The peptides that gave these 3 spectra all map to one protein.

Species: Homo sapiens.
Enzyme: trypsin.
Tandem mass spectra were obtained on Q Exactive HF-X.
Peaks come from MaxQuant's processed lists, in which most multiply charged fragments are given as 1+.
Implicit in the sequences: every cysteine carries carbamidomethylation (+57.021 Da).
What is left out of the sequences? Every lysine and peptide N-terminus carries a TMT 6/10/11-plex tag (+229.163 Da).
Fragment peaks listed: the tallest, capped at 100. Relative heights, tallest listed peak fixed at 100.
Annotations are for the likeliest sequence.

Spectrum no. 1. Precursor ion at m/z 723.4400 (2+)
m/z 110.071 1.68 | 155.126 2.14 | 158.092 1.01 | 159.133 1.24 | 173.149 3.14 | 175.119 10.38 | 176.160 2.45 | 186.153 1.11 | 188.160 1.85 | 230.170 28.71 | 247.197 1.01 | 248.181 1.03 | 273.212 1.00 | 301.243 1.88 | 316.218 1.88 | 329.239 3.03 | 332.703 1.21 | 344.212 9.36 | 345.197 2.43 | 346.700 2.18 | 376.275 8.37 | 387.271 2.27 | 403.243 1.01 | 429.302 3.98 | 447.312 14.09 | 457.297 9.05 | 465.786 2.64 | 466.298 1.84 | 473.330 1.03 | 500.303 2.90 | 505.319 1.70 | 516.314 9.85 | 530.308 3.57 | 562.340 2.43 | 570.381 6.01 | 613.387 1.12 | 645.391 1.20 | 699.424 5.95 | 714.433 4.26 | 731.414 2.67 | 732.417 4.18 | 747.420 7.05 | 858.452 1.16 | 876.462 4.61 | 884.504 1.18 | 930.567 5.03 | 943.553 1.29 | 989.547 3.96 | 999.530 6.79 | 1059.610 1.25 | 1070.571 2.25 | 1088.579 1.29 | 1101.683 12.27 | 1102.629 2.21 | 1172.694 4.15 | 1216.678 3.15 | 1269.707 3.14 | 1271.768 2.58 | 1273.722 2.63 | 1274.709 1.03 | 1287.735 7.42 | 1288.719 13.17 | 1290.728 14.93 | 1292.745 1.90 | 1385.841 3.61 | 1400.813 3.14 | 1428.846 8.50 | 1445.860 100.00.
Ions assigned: 175.119 is y1, 387.271 is y3, 516.314 is y4, 1101.683 is y7, 345.197 is b1, 930.567 is b4, 465.786 is b4++, 1059.610 is b5, 530.308 is b5++, 1172.694 is b6, 1271.768 is b7, 158.092 is y1-NH3, 714.433 is parent-H2O++, 230.170 is intact tag
Best match: DLKDEIVR
Posterior probability: 95%

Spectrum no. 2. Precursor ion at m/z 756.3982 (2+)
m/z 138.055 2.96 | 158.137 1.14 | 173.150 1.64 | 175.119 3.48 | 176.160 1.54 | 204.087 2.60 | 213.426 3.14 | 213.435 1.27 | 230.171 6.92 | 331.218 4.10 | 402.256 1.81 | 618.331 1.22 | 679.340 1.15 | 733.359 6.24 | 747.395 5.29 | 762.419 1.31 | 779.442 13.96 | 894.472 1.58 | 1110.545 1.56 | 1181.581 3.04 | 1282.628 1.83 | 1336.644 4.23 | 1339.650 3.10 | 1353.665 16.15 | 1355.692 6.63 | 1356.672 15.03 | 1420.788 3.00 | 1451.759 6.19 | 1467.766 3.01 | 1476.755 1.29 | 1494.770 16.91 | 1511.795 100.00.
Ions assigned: 175.119 is y1, 779.442 is y4, 894.472 is y5, 1110.545 is y7, 1181.581 is y8, 331.218 is b1, 402.256 is b2, 618.331 is b4, 733.359 is b5, 762.419 is y4-NH3, 747.395 is parent-H2O++, 1511.795 is parent, 230.171 is intact tag
Best match: TASEDSCKR
Posterior probability: 99%

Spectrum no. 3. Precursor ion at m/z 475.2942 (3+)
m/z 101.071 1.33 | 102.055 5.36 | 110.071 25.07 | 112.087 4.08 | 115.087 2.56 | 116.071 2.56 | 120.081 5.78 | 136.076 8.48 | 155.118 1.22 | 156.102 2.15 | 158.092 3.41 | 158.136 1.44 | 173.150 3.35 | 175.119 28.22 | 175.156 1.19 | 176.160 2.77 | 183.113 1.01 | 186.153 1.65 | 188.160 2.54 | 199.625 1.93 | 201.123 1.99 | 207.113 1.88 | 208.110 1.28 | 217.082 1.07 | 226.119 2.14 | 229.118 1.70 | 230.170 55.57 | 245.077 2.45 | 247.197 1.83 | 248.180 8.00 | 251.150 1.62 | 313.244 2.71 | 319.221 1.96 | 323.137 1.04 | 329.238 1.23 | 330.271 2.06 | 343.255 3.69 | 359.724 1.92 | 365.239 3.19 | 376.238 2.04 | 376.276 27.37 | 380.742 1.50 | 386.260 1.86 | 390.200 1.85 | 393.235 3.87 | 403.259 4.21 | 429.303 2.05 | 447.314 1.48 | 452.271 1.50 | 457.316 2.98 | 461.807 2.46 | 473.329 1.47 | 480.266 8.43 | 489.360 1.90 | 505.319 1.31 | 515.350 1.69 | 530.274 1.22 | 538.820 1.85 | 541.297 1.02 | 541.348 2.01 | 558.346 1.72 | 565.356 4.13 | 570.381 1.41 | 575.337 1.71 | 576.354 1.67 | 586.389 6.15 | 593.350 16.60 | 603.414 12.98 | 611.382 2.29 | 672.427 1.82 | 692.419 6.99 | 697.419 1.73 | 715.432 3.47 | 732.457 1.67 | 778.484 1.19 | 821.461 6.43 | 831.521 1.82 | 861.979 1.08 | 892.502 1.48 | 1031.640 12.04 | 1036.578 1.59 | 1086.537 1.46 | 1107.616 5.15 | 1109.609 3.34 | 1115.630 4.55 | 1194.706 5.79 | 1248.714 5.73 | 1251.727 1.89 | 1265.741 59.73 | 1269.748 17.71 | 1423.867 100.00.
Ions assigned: 175.119 is y1, 603.414 is y3, 732.457 is y4, 831.521 is y5, 1031.640 is y7, 393.235 is b1, 480.266 is b2, 593.350 is b3, 692.419 is b4, 821.461 is b5, 892.502 is b6, 158.092 is y1-NH3, 515.350 is y2-NH3, 586.389 is y3-NH3, 715.432 is y4-NH3, 575.337 is b3-H2O, 365.239 is a1, 452.271 is a2, 565.356 is a3, 1423.867 is parent, 558.346 is internal EAK, 102.055 is immonium E, 112.087 is immonium R-NH3, 136.076 is immonium Y, 230.170 is intact tag
Best match: YSLVEAKR
Posterior probability: 99%

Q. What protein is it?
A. Desmoplakin (DSP, P15924).